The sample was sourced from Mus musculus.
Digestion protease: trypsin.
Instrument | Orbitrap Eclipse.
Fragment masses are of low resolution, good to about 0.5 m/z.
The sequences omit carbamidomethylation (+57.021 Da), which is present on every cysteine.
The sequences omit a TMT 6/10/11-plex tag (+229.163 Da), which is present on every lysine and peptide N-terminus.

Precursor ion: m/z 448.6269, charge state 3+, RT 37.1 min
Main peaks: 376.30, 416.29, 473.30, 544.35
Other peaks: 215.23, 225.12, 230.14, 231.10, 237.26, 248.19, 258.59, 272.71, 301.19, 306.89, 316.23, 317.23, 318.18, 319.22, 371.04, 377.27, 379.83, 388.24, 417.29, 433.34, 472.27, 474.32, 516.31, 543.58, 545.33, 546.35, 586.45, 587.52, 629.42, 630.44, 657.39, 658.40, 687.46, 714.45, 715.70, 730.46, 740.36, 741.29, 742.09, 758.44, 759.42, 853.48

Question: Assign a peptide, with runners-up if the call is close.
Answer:
#1 SVQITLPK, firm, 99%

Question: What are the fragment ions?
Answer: 376.30 = y1+, 473.30 = y2+, 237.26 = y2++, 586.45 = y3+, 687.46 = y4+, 317.23 = b1+, 416.29 = b2+, 544.35 = b3+, 272.71 = b3++, 657.39 = b4+, 758.44 = b5+, 379.83 = b5++, 371.04 = b5-H2O++, 388.24 = a2+, 516.31 = a3+, 377.27 = y1+ isotope, 417.29 = b2+ isotope, 474.32 = y2+ isotope, 545.33 = b3+ isotope, 587.52 = y3+ isotope, 658.40 = b4+ isotope, 759.42 = b5+ isotope

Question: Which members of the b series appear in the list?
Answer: b1, b2, b3, b4 and b5.

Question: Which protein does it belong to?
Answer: Dyslexia-associated protein KIAA0319-like protein (Kiaa0319l, Q8K135), residues 315 to 322 (not unique: other genes encoding it, 1).